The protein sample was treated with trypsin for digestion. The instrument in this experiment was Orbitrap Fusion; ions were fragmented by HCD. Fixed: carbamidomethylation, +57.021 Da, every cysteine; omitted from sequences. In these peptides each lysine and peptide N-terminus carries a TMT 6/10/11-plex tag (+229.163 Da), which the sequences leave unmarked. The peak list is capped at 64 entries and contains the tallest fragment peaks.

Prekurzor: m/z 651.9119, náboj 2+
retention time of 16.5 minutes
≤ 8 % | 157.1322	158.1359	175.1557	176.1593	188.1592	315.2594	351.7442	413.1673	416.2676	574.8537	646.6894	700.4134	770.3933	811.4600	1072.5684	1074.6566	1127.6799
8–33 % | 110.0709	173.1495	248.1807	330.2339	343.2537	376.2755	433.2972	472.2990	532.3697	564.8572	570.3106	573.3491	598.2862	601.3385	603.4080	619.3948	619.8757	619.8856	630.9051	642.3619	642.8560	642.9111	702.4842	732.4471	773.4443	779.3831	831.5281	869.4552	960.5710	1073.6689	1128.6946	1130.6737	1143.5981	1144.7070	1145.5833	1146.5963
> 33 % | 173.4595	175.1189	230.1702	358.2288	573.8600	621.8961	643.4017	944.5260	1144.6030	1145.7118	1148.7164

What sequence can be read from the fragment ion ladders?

With a charge of 2+, the precursor at m/z 651.9119 amounts to 1301.809 Da as a neutral molecule.

y fragments, read from the C-terminus, starting with one water and one proton (19.018):
y1 175.1189: +156.1011 = R
y2 532.3697: +357.2508 = K(+229.16)
y3 603.4080: +71.0383 = A
y4 702.4842: +99.0762 = V
y5 831.5281: +129.0439 = E
y6 960.5710: +129.0429 = E
What remains between the final y ion and the whole peptide (MH+)? 342.25 = L/I with the terminal +229.16

Reading from the N-terminal end, the b series starts at a proton (1.007):
b1 343.2537: +342.2464 = L/I with the terminal +229.16
b2 472.2990: +129.0453 = E
b3 601.3385: +129.0395 = E
b4 700.4134: +99.0749 = V
b6 1128.6946: +428.2812 = tentatively A + K(+229.16), order unknown
Delta (MH+ - H2O - last b): 156.11 = R

Spectrum assigned to LEEVAKR (calc. 1301.807 Da). The mass differences alone cannot distinguish L from I.

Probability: 0.99
Assigned peaks: 175.1189 (y1), 230.1702 (tag ion), 315.2594 (a1), 343.2537 (b1), 351.7442 (y4^2+), 416.2676 (y5^2+), 472.2990 (b2), 532.3697 (y2), 564.8572 (b6^2+), 573.3491 (a3), 601.3385 (b3), 603.4080 (y3), 642.9111 (precursor-H2O^2+), 643.4017 (precursor-NH3^2+), 700.4134 (b4), 702.4842 (y4), 831.5281 (y5), 960.5710 (y6), 1128.6946 (b6)